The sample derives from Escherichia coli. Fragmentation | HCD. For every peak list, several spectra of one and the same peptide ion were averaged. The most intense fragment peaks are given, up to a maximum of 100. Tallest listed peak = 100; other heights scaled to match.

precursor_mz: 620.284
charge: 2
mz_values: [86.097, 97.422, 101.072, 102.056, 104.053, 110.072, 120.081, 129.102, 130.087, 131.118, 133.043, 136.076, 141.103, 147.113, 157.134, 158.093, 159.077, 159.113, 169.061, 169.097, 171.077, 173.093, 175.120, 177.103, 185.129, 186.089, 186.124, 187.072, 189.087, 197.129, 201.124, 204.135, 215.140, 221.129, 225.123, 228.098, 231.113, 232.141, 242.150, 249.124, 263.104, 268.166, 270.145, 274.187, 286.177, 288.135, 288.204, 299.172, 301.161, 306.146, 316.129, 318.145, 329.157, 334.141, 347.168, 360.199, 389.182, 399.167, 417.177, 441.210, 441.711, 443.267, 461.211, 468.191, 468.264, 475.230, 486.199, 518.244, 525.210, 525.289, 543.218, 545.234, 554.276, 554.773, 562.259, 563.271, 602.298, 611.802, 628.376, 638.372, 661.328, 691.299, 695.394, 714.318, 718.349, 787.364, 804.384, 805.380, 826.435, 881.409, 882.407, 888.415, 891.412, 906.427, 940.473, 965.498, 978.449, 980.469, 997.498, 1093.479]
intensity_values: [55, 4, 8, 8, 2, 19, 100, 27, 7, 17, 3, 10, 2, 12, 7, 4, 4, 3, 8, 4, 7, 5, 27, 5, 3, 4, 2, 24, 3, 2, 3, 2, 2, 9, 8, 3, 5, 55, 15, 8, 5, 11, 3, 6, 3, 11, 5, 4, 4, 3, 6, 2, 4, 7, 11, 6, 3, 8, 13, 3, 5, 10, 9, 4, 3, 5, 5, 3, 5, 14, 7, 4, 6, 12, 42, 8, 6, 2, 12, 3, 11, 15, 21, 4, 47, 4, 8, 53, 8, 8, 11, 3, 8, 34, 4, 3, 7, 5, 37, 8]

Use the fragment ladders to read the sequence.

The uncharged mass of the precursor at m/z 620.284 (2+) is 1238.553 Da.

Here is the y series, read from the C-terminus and starting from water plus a proton (19.018):
y1 175.120: +156.102 = R
y2 232.141: +57.021 = G
y3 347.168: +115.027 = tentatively D
y4 461.211: +114.043 = N
y5 562.259: +101.048 = T
y6 661.328: +99.069 = V
y7 718.349: +57.021 = G
y8 805.380: +87.031 = S
y9 906.427: +101.047 = T
From the last y ion to the whole peptide (MH+): 333.13 = tentatively F + W, or M(+15.99) + W, order unknown

The b-ion series, read from the N-terminus, with a start of 1.007 (one proton):
b(n) 187.072: +186.065 = tentatively W, or A + D, or E + G, order unknown
b(n) 334.141: +147.069 = F

Sequence with mass gaps: {186.065}FTSGVTN{115.027}GR.

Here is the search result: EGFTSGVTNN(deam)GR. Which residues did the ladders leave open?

EG weighs 186.064, for the gap of 186.065.
N(deam) weighs 115.027, for the gap of 115.027.
Total: 1238.553 Da calculated, 1238.553 Da from the precursor.

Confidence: confident, 99%
What each peak is: immonium F (120.08), y2 (232.14), y8 (805.38), y7 (718.35), y5 (562.26), y9 (906.43), y1 (175.12), b2 (187.07), b4-H2O (417.18), y6 (661.33), y3 (347.17), internal-FT-CO (221.13), y4 (461.21), y5 isotope (563.27), b2-H2O (169.06), internal-FT (249.12), a1 (102.06), b3 (334.14), internal-TS-H2O (171.08), b3-H2O (316.13), internal-FT-H2O (231.11), y3-H2O (329.16), y1-NH3 (158.09), a2 (159.08), y5-NH3 (545.23), y8-H2O (787.36), a3 (306.15), internal-TS (189.09), y9-H2O (888.42), internal-VT (201.12), y10-H2O^2 (518.24)